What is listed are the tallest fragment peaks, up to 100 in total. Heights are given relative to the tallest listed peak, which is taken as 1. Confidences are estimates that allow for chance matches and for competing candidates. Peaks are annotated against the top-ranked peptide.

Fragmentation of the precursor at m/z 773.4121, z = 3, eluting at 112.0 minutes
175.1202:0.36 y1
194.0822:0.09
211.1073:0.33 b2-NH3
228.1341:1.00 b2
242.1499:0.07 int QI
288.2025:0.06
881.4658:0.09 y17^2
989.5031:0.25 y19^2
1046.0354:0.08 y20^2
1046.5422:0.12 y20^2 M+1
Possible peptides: {"VQITDGAIVAAANLADRYVSDR": "low, 60%"}
Precursor neutral mass: 2317.214 Da

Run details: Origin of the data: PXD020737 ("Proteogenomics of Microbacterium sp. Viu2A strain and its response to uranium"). Biological source: Microbacterium sp. Conditions of this sample: strain: Viu2A. Digestion was done with trypsin. Instrument = Q Exactive HF.